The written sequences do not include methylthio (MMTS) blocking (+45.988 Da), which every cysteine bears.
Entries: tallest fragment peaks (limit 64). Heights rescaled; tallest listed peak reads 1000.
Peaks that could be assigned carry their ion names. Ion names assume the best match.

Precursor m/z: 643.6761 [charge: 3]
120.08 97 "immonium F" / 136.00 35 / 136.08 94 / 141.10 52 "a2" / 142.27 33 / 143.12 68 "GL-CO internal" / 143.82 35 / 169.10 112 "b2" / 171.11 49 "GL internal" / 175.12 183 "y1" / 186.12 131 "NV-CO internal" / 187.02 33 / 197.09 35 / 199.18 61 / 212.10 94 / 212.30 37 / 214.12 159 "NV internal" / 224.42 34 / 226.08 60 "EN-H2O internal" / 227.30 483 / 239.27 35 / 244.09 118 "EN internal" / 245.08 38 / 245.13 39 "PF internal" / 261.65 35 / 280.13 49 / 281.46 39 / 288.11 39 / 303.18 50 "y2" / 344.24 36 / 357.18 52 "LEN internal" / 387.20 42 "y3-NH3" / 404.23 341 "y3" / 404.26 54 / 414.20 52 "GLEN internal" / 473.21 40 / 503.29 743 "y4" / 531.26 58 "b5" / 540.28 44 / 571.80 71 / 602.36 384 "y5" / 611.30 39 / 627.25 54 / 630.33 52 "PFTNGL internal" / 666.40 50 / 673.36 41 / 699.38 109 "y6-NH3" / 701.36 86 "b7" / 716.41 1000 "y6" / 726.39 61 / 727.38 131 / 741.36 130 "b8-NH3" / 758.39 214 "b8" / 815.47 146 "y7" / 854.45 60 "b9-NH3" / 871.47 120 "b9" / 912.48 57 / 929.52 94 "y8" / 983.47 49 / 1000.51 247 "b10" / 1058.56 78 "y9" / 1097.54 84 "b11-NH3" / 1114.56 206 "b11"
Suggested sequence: APFTNGLGLENVNVVTQR
Chance of being right: 99%
Modified residues: none; Formula: C84H137N25O27; Monoisotopic mass: 1928.0116 Da; Explained intensity: 74%; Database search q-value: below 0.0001; Measured neutral mass: 1928.006 Da; Order taken from the database: A1-P2, F3-N5, G6-L7

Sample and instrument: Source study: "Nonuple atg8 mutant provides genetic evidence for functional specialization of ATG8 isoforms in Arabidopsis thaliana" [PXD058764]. Organism of origin: Arabidopsis thaliana. Sample conditions: strain: Col-0; material: seedlings, 7-day-old; extract: streptavidin pull-down of biotinylated proteins, on-bead trypsin digest. Cleavage enzyme: trypsin. Fragmentation: HCD; instrument: Orbitrap Exploris 480.